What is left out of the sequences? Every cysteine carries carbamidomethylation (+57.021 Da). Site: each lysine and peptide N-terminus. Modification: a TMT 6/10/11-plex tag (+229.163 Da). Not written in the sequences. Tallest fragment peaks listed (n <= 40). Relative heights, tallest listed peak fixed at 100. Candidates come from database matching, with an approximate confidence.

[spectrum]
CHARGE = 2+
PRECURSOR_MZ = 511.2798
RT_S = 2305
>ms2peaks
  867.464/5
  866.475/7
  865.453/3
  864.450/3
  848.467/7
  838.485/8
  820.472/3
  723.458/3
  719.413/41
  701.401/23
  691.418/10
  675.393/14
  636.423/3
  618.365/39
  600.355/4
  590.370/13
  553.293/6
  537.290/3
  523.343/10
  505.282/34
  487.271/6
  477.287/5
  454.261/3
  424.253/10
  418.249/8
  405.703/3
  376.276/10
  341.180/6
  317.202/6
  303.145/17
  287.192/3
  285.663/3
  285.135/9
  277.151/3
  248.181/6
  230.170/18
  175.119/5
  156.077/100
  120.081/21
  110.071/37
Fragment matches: 156.077 y1 | 303.145 y2 | 317.202 b1 | 418.249 b2 | 505.282 b3 | 618.365 b4 | 719.413 b5 | 866.475 b6 | 285.135 y2-H2O | 487.271 b3-H2O | 600.355 b4-H2O | 701.401 b5-H2O | 848.467 b6-H2O | 477.287 a3 | 590.370 a4 | 691.418 a5 | 838.485 a6 | 110.071 imm(H) | 120.081 imm(F) | 230.170 tag ion
Ranked matches:
- STSLTFH - 99%
PTMs: only the fixed ones
Chemical formula: C43[13C]4H73N10[15N]O14
Measured neutral mass: 1020.545 Da
Termini: one end was not made by the enzyme
Order not shown by the fragments: none

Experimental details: Organisms in this study: Homo sapiens and Mus musculus. Experimental condition: method: TMT isobaric labelling, high pH reversed-phase fractionation, nanoLC-MS/MS DDA; fraction: fraction 10. Digestion was done with trypsin. Fragmentation technique: HCD.